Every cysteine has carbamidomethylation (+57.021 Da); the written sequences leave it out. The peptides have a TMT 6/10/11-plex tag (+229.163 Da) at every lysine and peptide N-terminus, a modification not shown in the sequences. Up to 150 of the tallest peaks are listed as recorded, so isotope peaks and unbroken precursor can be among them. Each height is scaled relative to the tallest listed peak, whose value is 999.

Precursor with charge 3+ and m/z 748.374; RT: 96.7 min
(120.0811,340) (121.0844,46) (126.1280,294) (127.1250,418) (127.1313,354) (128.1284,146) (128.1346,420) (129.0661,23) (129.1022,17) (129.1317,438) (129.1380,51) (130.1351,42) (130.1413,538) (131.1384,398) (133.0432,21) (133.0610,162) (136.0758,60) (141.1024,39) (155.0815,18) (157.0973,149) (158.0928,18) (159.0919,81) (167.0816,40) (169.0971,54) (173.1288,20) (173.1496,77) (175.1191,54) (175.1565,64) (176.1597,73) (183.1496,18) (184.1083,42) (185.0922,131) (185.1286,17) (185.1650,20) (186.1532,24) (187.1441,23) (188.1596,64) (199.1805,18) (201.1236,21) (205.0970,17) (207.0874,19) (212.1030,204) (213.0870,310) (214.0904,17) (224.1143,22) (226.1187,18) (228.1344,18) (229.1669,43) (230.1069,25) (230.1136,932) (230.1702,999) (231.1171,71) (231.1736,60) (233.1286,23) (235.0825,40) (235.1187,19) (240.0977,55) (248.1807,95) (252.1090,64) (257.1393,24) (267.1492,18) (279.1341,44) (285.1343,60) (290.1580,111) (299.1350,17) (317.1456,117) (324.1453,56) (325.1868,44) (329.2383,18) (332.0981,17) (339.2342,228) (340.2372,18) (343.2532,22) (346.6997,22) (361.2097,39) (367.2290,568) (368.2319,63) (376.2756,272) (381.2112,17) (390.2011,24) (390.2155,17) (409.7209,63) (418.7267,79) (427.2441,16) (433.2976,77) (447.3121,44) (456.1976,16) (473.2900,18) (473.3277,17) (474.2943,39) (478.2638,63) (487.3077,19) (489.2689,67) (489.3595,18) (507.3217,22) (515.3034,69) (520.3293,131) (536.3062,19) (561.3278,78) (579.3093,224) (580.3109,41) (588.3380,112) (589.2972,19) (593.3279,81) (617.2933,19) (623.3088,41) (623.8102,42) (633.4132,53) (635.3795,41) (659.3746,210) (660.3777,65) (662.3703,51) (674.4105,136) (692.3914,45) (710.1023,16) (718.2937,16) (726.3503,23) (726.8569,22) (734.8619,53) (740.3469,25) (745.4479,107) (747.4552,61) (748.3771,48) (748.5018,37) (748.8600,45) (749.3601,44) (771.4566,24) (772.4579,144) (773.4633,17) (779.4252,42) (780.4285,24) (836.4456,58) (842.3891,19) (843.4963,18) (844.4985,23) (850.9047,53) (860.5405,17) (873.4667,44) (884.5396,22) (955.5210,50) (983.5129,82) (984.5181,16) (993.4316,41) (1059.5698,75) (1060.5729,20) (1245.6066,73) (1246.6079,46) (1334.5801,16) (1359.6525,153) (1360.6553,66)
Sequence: HPDLSGFFDNHFGLISPN, secure
Modifications: only the fixed ones
Calculated mass: 2242.1010 Da
Bond coverage: 12 of 17
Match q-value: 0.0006
Observed mass: 2242.100 Da
Order not shown by the fragments: P2-D3, F8-D9, H11-G13
Ions assigned: imm. F (120.0811); imm. F iso1 (121.0844); reporter (126.1280); reporter (127.1250); reporter (127.1313); reporter (128.1284); reporter (128.1346); reporter (129.1317); reporter (129.1380); reporter (130.1351); reporter (130.1413); reporter (131.1384); y_1 (133.0610); internal-SP-CO (157.0973); internal-SP-H2O (167.0816); internal-LS-CO (173.1288); internal-SP (185.0922); internal-LS (201.1236); internal-GF (205.0970); y_2-H2O (212.1030); y_2-NH3 (213.0870); y_2-NH3 iso1 (214.0904); internal-NH-CO (224.1143); y_2 (230.1136); whole tag (230.1702); y_2 iso1 (231.1171); whole tag iso1 (231.1736); internal-NH (252.1090); internal-HF-CO (257.1393); internal-HF (285.1343); b_3++ (290.1580); y_3-H2O (299.1350); y_3 (317.1456); a_1 (339.2342); a_1 iso1 (340.2372); b_4++ (346.6997); b_1 (367.2290); b_1 iso1 (368.2319); b_5-H2O++ (381.2112); b_5++ (390.2155); b_6-H2O++ (409.7209); b_6++ (418.7267); internal-NHFG (456.1976); b_3 (579.3093); b_3 iso1 (580.3109); internal-PDLSGF (617.2933); b_9++ (623.3088); b_9++ iso1 (623.8102); b_4 (692.3914); b_11-NH3++ (740.3469); p+++ (748.3771); b_5 (779.4252); b_5 iso1 (780.4285); b_6 (836.4456); b_13-NH3++ (842.3891); b_13++ (850.9047); a_7 (955.5210); b_7 (983.5129); b_7 iso1 (984.5181); b_9 (1245.6066); b_9 iso1 (1246.6079); b_10 (1359.6525); b_10 iso1 (1360.6553)

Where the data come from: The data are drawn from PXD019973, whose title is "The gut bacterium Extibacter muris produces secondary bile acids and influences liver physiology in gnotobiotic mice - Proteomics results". The sample was prepared from Mus musculus. Conditions of this sample: material: liver. Peptides were produced with trypsin as the protease. Source instrument: Q Exactive HF.